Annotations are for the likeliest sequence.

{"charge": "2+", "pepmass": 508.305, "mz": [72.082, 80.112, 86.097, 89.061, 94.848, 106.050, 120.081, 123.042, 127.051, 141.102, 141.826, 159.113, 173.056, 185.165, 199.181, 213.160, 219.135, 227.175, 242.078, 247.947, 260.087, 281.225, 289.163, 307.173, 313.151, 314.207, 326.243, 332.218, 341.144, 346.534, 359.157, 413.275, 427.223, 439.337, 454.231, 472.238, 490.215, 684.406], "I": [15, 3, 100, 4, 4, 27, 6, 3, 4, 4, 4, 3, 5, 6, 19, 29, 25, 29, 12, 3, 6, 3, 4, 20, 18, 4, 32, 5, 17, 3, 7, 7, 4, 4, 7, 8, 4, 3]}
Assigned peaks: 106.050 y1 +S, 219.135 y2 +L, 332.218 y3 +L, 173.056 b2 +GD, 260.087 b3 +S, 359.157 b4 +V, 472.238 b5 +I, 314.207 y3-H2O, 413.275 y4-H2O, 242.078 b3-H2O, 341.144 b4-H2O, 454.231 b5-H2O, 185.165 VI-CO internal, 199.181 IL-CO internal, 213.160 VI internal, 227.175 IL internal, 326.243 VIL internal, 72.082 Imm-V, 86.097 Imm-L/I
Best hit: GDSVILVLLS (confident)
Molecular formula: C46H82N10O15
Monoisotopic mass: 1014.5961 Da
Matched intensity: 78%
Source protein: Small nuclear ribonucleoprotein Sm D2 (BJF96_g6179, A0A2J8C0Q3)
Residues: 108-117
Residues the ladder does not order: G1-D2, L6-V7

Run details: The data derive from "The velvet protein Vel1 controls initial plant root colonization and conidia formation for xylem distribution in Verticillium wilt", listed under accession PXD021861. The sample analysed here came from Verticillium dahliae JR2. Mycelium grown 72 h in potato dextrose medium; lysate GFP-Trap pull-down, glycine elution, chloroform-methanol precipitation, RapiGest, trypsin digestion, StageTip cleanup; nanoLC on PepMap C18 50 cm column, Q Exactive HF, HCD, label-free quantification. Digestion protease: trypsin. Acquisition was done on Q Exactive HF. Note that fragments of known charge are reported as if singly charged.